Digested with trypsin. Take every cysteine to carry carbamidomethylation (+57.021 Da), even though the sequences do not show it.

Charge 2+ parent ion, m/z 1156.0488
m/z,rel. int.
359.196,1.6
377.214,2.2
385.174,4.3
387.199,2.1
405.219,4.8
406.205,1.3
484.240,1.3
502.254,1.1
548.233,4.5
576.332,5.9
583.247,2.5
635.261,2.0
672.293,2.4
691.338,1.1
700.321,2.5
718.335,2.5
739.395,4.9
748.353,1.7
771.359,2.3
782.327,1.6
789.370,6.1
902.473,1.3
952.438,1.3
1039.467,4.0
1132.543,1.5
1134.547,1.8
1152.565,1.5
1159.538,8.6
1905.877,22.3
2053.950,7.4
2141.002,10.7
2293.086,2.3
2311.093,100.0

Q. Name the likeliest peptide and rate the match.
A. AVSFPDTAYSLPCYYAVTGTK - 0.99

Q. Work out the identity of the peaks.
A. prec = 2311.093 | b17 = 1905.877 | y19 = 2141.002 | y10 = 1159.538 | y18 = 2053.950 | b8 = 789.370 | y6 = 576.332 | y7 = 739.395 | b4 = 405.219 | internal-PDTAY = 548.233 | b10 = 1039.467 | b7-18 = 700.321 | b7 = 718.335 | b8-18 = 771.359 | a4 = 377.214 | b4-18 = 387.199 | internal-PDTAYS = 635.261 | b11-18 = 1134.547 | b11 = 1152.565 | y8 = 902.473 | b9 = 952.438

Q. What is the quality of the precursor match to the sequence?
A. Calculated m/z 1156.0512 implies an error of -2.1 ppm.

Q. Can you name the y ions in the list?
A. y6, y7, y8, y10, y18 and y19.

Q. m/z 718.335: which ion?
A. The signal at m/z 718.335 is annotated b7: the first 7 residues (AVSFPDT), charge 1+.